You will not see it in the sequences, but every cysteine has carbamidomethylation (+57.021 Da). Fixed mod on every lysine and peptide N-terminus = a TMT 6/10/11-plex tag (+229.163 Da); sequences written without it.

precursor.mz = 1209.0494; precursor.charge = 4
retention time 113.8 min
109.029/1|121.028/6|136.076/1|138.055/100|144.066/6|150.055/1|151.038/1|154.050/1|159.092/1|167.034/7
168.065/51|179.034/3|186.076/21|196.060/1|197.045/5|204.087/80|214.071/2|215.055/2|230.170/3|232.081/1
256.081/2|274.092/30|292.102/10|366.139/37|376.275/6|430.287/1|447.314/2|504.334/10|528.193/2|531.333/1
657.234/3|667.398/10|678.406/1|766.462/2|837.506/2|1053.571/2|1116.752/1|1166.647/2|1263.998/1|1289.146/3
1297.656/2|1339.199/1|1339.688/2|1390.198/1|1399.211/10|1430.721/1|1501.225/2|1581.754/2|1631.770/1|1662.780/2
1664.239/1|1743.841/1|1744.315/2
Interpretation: SLTFNETYQDISEAVYGAK plus an N-glycan near 2239 Da; its composition is open
Confidence: 90%
Next best: none
Peak identities: 376.275 y1 +K, 447.314 y2 +A, 504.334 y3 +G, 667.398 y4 +Y, 766.462 y5 +V, 837.506 y6 +A, 1053.571 y8 +SE, 1166.647 y9 +I, 430.287 b2 +SL, 531.333 b3 +T, 678.406 b4 +F, 138.055 HexNAc fragment, 144.066 HexNAc fragment, 168.065 HexNAc-2H2O, 186.076 HexNAc-H2O, 204.087 HexNAc, 366.139 HexHexNAc, 528.193 Hex2HexNAc, 1297.656 Y0²⁺, 1399.211 Y1²⁺, 1743.841 Y5²⁺, 136.076 imm Y, 230.170 whole tag

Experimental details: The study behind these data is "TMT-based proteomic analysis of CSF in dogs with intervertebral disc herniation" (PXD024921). Sampled organism(s): Canis lupus familiaris. The study profiles cerebrospinal fluid proteins in dogs with intervertebral disc herniation and in healthy control dogs, to find disease-related proteins and pathways. Nine affected and six healthy dogs were labelled with TMT 10-plex across two multiplexed experiments, each including a pooled internal standard. Metabolomics was done separately. Sample conditions: material: cerebrospinal fluid; multiplexed groups: intervertebral disc herniation and healthy control, with pooled internal standard. Proteins were subjected to digestion with trypsin. The mass spectrometer used for acquisition was Q Exactive Plus.